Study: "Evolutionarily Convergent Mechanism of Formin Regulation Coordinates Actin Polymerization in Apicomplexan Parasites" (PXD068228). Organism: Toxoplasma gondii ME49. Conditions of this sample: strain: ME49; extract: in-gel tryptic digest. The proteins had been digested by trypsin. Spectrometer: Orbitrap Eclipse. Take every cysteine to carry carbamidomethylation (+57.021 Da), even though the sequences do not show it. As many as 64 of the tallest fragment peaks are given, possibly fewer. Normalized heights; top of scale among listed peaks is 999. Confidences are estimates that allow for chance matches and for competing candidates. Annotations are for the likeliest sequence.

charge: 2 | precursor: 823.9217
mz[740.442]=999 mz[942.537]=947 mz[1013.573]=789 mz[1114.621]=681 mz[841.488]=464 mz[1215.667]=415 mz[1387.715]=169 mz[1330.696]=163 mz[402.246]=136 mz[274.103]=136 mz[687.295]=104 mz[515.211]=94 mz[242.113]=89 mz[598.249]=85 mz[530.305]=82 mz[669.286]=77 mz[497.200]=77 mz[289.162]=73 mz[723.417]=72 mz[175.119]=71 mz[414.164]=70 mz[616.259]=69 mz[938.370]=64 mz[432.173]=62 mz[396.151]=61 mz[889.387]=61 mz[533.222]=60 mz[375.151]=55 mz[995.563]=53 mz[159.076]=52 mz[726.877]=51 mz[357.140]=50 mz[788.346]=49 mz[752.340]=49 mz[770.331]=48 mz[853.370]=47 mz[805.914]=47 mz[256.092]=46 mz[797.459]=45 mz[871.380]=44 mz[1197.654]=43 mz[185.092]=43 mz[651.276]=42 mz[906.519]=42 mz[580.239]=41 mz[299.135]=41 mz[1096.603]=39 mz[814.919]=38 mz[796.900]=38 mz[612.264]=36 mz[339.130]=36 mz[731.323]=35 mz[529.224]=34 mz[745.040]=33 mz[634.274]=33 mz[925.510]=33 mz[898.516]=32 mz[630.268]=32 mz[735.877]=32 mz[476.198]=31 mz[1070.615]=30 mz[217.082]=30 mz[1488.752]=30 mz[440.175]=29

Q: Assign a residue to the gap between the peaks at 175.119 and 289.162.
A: A difference of 114.043 is observed; it matches asparagine (N), residue mass 114.043.

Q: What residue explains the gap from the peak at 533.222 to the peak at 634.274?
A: The residue mass of threonine (T) is 101.048, which matches the gap of 101.052.

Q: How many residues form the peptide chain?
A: 16 residues.

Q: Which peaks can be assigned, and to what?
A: 175.12: y1 +R; 289.16: y2 +N; 402.25: y3 +L; 530.31: y4 +Q; 740.44: y6 +PL; 841.49: y7 +T; 942.54: y8 +T; 1013.57: y9 +A; 1114.62: y10 +T; 1215.67: y11 +T; 1330.70: y12 +D; 1387.72: y13 +G; 159.08: b2 +GT; 432.17: b5 +TGD; 533.22: b6 +T; 634.27: b7 +T; 723.42: y6-NH3; 925.51: y8-NH3; 995.56: y9-H2O; 1096.60: y10-H2O; 1197.65: y11-H2O; 735.88: y14-H2O(2+); 242.11: b3-H2O; 299.14: b4-H2O; 414.16: b5-H2O; 515.21: b6-H2O; 616.26: b7-H2O; 687.30: b8-H2O; 788.35: b9-H2O; 889.39: b10-H2O; 814.92: parent-H2O(2+); 217.08: int. DT; 256.09: int. TGD-H2O; 274.10: int. TGD; 375.15: int. TTGD

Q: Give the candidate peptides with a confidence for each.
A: GTTGDTTATTPLQLNR (firm, 99%)

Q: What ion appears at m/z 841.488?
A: Peak m/z 841.488 -> y7: the last 7 residues (TPLQLNR), charge 1+.

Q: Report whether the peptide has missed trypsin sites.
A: No missed cleavages.